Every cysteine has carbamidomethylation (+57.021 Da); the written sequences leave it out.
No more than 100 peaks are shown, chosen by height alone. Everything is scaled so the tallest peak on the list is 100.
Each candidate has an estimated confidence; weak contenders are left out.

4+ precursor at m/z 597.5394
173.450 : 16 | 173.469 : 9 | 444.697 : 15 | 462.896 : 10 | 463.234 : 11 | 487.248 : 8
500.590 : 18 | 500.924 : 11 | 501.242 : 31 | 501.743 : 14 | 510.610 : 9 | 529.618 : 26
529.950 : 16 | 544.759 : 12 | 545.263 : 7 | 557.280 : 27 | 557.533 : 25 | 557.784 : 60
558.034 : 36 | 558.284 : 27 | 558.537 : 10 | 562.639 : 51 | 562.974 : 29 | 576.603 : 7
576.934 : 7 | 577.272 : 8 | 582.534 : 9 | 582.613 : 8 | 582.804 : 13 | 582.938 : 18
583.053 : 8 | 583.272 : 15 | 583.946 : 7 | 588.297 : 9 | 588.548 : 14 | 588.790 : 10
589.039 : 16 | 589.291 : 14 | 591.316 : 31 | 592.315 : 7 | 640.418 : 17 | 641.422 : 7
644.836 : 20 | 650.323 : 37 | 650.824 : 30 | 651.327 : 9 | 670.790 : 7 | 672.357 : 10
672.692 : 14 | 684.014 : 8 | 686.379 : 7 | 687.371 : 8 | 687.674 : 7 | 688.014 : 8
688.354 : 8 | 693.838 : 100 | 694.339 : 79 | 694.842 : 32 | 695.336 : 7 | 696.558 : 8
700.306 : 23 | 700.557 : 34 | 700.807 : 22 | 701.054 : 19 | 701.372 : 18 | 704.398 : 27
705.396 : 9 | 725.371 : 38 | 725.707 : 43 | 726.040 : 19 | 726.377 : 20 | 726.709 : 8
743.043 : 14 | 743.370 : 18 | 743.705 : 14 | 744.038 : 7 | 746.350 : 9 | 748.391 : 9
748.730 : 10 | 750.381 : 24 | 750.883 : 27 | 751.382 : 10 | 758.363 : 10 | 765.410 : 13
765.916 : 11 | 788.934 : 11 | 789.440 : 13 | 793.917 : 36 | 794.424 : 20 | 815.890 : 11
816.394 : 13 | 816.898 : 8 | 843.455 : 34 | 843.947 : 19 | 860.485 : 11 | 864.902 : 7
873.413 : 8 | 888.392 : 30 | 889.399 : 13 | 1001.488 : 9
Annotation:
mz,ion
444.697,b7^2
462.896,y12^3
463.234,y12^3 iso1
500.590,y13^3
500.924,y13^3 iso1
501.242,b8^2
501.743,b8^2 iso1
544.759,b9^2
545.263,b9^2 iso1
557.280,y10^2
650.323,y11^2
650.824,y11^2 iso1
651.327,y11^2 iso2
693.838,y12^2
694.339,y12^2 iso1
694.842,y12^2 iso2
750.381,y13^2
750.883,y13^2 iso1
751.382,y13^2 iso2
815.890,b13^2
816.394,b13^2 iso1
816.898,b13^2 iso2
888.392,b7
889.399,b7 iso1
1001.488,b8
Sequence: INRDEEMISWNEIEVHGTSK
Probability correct: 0.90
Other contenders: n/a
Modifications: none | Molecular formula: C101H159N29O36S | Theoretical neutral mass: 2386.1223 Da | Error: +2.6 ppm | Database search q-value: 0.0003 | Source protein: E3 ubiquitin-protein ligase Trim36 (Trim36, Q80WG7) | Position in protein: 455-474 | Species: Mus musculus | Observed mass: 2386.128 Da

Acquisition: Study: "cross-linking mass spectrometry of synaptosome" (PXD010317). Material from Mus musculus was analysed. Enzyme used for proteolysis: trypsin. MS2 spectra: CID, acquired on LTQ Orbitrap Elite.